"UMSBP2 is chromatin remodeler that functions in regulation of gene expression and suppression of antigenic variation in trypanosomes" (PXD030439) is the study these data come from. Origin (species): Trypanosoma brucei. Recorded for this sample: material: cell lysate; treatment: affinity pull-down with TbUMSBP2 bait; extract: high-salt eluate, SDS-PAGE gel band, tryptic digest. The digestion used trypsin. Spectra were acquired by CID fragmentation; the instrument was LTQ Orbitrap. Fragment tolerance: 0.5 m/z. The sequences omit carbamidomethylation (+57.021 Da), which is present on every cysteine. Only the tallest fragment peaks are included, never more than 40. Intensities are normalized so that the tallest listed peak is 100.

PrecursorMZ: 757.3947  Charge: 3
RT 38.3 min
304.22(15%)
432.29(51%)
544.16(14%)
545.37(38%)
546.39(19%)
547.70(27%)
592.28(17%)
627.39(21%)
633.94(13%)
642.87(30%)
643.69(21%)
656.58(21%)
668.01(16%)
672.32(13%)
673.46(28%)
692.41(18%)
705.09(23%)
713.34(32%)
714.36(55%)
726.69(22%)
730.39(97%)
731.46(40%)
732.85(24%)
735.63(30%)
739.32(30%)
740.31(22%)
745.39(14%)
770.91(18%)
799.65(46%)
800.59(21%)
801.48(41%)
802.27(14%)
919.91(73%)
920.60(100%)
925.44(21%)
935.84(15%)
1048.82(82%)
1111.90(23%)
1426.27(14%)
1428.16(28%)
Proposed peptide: IPAAVGYQ[Deamidated]PTLAEDLGQLQER
Certainty: 85%
Not ruled out: other, 15%
Theoretical neutral mass: 2269.1590 Da; Share of listed intensity explained: 53%; Backbone bonds with an ion: 10 of 20; Species: Trypanosoma brucei; Neutral mass: 2269.162 Da; Order taken from the database: I1-Y7, P9-A12, E13-D14
Peak annotations: 304.22 y2 | 432.29 y3 | 545.37 y4 | 592.28 b12++ | 627.39 y11-H2O++ | 672.32 b7 | 673.46 y5 | 714.36 b14++ | 730.39 y6 | 731.46 y6 M+1 | 735.63 y13++ | 770.91 b15++ | 799.65 b16++ | 801.48 b8 | 919.91 b18++ | 1048.82 b20++